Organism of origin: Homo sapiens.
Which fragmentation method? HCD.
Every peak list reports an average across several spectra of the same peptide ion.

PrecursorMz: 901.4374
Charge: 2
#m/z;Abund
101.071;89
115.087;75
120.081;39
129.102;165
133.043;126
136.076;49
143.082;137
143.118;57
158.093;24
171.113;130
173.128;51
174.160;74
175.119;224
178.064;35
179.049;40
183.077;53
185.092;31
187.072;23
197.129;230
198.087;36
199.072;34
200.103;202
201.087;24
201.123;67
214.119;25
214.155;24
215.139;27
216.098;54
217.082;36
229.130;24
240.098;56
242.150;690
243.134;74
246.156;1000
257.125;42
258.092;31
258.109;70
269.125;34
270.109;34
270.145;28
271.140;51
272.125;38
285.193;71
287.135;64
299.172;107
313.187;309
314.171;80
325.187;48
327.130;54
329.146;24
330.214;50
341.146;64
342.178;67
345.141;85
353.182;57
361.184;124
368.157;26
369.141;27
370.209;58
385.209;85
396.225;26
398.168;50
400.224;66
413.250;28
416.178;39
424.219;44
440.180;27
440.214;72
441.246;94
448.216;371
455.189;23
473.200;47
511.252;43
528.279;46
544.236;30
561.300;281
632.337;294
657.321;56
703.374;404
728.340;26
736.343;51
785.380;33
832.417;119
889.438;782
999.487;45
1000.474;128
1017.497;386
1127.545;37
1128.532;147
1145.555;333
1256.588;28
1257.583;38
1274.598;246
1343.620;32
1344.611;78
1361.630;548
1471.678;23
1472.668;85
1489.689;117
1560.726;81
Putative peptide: AAVAQSEQQGEAALSDAR (0.99)
Mods: none; Calculated monoisotopic mass: 1800.8602 Da; Explained intensity: 84%; Backbone bonds with an ion: 16 of 17; Order not fixed by the main ion series: none
Fragment ions:
y2: 246.16
y9: 889.44
b3: 242.15
y13: 1361.63
y7: 703.37
y10: 1017.50
y4: 448.22
y11: 1145.56
b4: 313.19
y6: 632.34
y5: 561.30
y12: 1274.60
y1: 175.12
AQ internal: 200.10
y11-NH3: 1128.53
b2: 143.08
AV internal: 171.11
y10-NH3: 1000.47
y3: 361.18
y8: 832.42
y14: 1489.69
VAQ internal: 299.17
b5: 441.25
immonium Q: 101.07
QSE internal: 345.14
EAAL internal: 385.21
y14-NH3: 1472.67
y15: 1560.73
y13-NH3: 1344.61
a2: 115.09
a4: 285.19
EQ internal: 258.11
LS internal: 201.12
AQS internal: 287.14
AVAQ internal: 370.21
AV-CO internal: 143.12
b7: 657.32
EQ-H2O internal: 240.10
QS internal: 216.10
QSE-H2O internal: 327.13
EA-H2O internal: 183.08
LS-CO internal: 173.13
y14-H2O^2: 736.34
QSEQ internal: 473.20
b6: 528.28
y10-H2O: 999.49
b5-NH3: 424.22
b6-NH3: 511.25
QQ internal: 257.13
AQSE internal: 416.18
y12-NH3: 1257.58
EAA internal: 272.13
y11-H2O: 1127.55
SE internal: 217.08
QS-H2O internal: 198.09
AQS-H2O internal: 269.13
SE-H2O internal: 199.07
b8: 785.38
y13-H2O: 1343.62
a5: 413.25
y12-H2O: 1256.59
GEAA internal: 329.15
y2-NH3: 229.13
EA internal: 201.09
a3: 214.16
y1-NH3: 158.09
y14-H2O: 1471.68
GE internal: 187.07